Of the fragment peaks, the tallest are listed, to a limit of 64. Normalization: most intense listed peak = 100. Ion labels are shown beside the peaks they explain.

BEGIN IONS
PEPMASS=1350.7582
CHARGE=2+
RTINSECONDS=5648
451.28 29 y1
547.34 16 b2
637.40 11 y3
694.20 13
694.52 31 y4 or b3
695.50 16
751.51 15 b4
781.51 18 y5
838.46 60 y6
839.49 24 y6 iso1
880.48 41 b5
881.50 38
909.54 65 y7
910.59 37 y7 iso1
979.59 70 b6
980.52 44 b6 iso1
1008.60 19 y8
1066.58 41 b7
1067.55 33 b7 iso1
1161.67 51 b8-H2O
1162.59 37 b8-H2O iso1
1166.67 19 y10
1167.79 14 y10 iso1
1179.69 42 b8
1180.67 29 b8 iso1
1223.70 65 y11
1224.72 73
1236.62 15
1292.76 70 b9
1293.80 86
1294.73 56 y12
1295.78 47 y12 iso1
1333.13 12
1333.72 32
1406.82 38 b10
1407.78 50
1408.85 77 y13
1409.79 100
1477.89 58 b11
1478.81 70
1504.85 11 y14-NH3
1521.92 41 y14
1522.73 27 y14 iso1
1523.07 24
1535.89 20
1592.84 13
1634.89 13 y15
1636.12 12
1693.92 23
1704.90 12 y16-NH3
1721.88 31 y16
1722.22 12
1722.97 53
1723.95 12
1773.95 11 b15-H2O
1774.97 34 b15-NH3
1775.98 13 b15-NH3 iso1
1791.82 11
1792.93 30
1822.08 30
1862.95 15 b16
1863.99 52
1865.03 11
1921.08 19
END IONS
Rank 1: (tmtpro)-ELFGEVSLLNAGGTVAGSGSVK(tmtpro) [99%]
Formula: C107[13C]14H200N26[15N]4O38; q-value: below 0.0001; From protein: Outer membrane stress sensor protease DegS (KY5_2774, A0A291Q840); Location: 1067-1088; Observed mass: 2699.502 Da

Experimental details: Organism: Streptomyces formicae. Experimental condition: material: whole-cell biomass; medium: SFM agar; time: 5 days growth. For digestion, trypsin was used. MS instrument: Orbitrap Eclipse | fragmentation: CID. MS2 resolution: low (0.5 m/z tolerance).